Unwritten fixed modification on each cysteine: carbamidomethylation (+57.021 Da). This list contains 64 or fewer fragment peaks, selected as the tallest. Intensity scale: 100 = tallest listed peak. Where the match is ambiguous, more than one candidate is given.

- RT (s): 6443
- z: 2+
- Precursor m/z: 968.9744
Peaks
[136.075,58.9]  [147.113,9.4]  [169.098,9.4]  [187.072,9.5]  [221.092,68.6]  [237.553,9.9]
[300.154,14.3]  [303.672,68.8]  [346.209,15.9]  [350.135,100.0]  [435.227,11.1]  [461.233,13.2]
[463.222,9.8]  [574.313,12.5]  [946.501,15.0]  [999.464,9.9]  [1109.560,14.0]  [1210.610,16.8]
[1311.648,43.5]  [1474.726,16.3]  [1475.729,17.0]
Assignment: YGEIYTTYQMILDGAAK
How sure: almost certain, 99%
Could also be: -
Elemental formula: C88H133N19O28S; Monoisotopic mass: 1935.9288 Da; Mass error: +2.8 ppm; Bonds covered: 11 of 16; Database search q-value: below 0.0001; Stretches of unproven order: Y1-G2, Q9-I11, G14-A16
Fragment assignments: immonium Y 136.075, y1 147.113, int(GE) 187.072, b2 221.092, int(GEI) 300.154, y4 346.209, b3 350.135, a4 435.227, y5 461.233, b4 463.222, y6 574.313, y9 946.501, y10 1109.560, y11 1210.610, y12 1311.648, y13 1474.726, y13 iso1 1475.729

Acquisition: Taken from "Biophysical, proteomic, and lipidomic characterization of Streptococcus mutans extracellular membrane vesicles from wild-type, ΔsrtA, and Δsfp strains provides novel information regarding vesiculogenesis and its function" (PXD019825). Source species: Streptococcus mutans serotype C. Experimental condition: material: cytoplasmic membrane; medium: Terleckyj defined medium; genotype: wild type. The proteins were cleaved with trypsin. Tandem mass spectra were obtained on Q Exactive HF.